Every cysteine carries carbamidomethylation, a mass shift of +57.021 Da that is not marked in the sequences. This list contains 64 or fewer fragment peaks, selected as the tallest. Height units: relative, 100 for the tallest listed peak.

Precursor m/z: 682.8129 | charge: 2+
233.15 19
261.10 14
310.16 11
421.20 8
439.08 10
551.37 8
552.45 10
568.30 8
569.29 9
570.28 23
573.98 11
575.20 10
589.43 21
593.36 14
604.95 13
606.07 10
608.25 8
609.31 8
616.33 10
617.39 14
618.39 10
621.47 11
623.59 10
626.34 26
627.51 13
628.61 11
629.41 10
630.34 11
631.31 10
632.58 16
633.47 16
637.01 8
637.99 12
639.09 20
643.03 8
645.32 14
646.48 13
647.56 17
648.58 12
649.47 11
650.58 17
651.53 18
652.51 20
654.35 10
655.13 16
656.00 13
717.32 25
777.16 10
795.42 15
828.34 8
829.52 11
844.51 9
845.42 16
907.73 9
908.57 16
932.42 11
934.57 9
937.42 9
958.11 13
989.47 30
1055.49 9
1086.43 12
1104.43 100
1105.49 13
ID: LFDGSQFMEYK (prob. 0.99)
Modifications: none
Molecular formula: C63H89N13O19S
Explained intensity: 38%
Bond coverage: 8 of 10
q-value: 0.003
Order not shown by the fragments: M8-E9, Y10-K11
Assigned peaks: a2 233.15, b2 261.10, y2 310.16, y3-H2O 421.20, y4 570.28, y10 2+ 626.34, b6-H2O 630.34, y5 717.32, b7 795.42, y6-NH3 828.34, y6 845.42, y7 932.42, y8 989.47, b9 1055.49, y9-H2O 1086.43, y9 1104.43, y9 13C 1105.49

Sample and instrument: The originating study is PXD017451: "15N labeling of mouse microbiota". Enzyme: trypsin. MS/MS on LTQ Orbitrap Elite, fragmentation by CID. MS2 resolution: low (0.5 m/z tolerance).